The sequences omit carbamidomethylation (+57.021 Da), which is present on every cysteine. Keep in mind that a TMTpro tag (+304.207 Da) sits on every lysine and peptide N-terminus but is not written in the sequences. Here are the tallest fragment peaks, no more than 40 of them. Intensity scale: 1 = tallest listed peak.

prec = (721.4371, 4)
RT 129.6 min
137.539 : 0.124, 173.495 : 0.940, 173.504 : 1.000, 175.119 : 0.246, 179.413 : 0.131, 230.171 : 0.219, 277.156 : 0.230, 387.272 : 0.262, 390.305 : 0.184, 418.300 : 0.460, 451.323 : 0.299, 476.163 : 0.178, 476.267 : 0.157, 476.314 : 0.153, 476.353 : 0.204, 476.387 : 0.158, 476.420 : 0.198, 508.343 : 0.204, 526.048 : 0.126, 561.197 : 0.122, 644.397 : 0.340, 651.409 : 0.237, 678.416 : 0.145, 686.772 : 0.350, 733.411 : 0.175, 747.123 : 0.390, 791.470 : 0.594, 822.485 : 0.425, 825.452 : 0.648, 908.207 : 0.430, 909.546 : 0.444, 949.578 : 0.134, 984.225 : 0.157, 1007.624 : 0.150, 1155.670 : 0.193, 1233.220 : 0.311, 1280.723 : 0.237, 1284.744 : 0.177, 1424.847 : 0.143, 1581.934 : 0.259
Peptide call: LPEPQKPQVKPPEDIVR
Probability correct: 90%
Elemental formula: C113[13C]21H223N27[15N]6O35
Calculated mass: 2881.7211 Da
Error: -0.6 ppm
Explained intensity: 42%
Backbone bonds with an ion: 7 of 16
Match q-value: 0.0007
Source protein: Tight junction protein 1 (Tjp1, P39447)
Location: 1325-1341
Organism: Mus musculus
Order taken from the database: P2-E3, P4-Q5, P7-K10, P11-D14, I15-V16
Assigned peaks: y1 = 175.119, y3 = 387.272, a1 = 390.305, b1 = 418.300, b3 = 644.397, b6^2+ = 651.409, b10^3+ = 686.772, y14^3+ = 747.123, y11^2+ = 791.470, y16^3+ = 822.485, y7 = 825.452, y12^2+ = 1007.624, y16^2+ = 1233.220, y11 = 1581.934

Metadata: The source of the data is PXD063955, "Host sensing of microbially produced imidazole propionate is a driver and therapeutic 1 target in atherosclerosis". Taxon: Mus musculus. Digestion was done with trypsin. Instrument: Orbitrap Fusion; fragmentation: HCD.